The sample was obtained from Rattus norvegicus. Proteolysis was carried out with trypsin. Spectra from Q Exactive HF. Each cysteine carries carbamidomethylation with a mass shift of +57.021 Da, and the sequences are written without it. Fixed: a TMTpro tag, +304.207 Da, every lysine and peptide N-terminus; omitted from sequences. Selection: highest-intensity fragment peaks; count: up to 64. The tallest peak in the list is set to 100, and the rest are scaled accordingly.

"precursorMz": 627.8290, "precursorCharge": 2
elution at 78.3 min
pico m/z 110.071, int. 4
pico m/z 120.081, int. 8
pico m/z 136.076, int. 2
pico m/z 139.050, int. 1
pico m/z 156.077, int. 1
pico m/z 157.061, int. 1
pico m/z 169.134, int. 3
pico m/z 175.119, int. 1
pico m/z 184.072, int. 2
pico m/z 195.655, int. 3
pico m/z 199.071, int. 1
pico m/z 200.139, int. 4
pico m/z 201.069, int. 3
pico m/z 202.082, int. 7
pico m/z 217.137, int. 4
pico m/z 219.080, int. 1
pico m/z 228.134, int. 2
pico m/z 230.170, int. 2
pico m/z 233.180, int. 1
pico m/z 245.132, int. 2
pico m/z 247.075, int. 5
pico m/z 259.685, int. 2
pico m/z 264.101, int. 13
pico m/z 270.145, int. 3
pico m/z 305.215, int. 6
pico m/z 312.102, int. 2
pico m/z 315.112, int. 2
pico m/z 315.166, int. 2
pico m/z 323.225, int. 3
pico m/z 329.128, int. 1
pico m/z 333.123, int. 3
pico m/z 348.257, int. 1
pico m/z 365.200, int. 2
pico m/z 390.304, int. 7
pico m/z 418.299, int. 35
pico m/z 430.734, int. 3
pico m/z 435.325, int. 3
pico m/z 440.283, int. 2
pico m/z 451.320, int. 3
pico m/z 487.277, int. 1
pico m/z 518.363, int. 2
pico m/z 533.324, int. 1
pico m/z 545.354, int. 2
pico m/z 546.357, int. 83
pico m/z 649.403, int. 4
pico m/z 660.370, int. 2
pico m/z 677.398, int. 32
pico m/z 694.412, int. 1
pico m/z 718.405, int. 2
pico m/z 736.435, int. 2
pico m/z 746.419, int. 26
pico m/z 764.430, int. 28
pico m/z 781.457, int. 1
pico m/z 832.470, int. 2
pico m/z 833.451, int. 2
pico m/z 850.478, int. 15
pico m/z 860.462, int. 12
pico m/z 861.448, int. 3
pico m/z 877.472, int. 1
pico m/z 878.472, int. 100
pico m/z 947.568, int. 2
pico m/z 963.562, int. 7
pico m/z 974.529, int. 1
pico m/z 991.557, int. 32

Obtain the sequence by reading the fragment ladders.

The precursor is at m/z 627.8290, its charge is 2+, and its neutral mass is 1253.643 Da.

Start at 1.007 (a proton) and follow the b series from the N-terminus:
b1 418.299: +417.292 = L/I with the terminal +304.21
b2 546.357: +128.058 = Q
b3 677.398: +131.041 = M
b4 764.430: +87.032 = S
b5 878.472: +114.042 = N
b6 991.557: +113.085 = L/I
Delta mass, final b ion to full peptide (MH+ minus water): 245.08 = a gap, perhaps M + N

From these steps alone: LQMSNL<gap 245.08>. Mass does not tell L from I, so L stands for either.

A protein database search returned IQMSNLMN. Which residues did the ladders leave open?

MN accounts for the 245.08 gap (calc. 245.083).
Calculated mass 1253.643 Da; observed 1253.643 Da.

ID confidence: 0.99
Interpreted peaks: b5 878.47, b2 546.36, b1 418.30, b3 677.40, b6 991.56, b4 764.43, b4-H2O 746.42, a5 850.48, y2 264.10, b5-H2O 860.46, a1 390.30, a6 963.56, internal SN 202.08, cleaved tag 305.22, y2-NH3 247.08, internal LM-CO 217.14, a3 649.40, internal NL-CO 200.14, internal MS-H2O 201.07, b5-NH3 861.45, internal MSN 333.12, a4 736.44, a2 518.36, internal SN-H2O 184.07, internal LM 245.13, internal SNL 315.17, b3-NH3 660.37, internal MSN-H2O 315.11, internal NL 228.13, internal MS 219.08, b6-NH3 974.53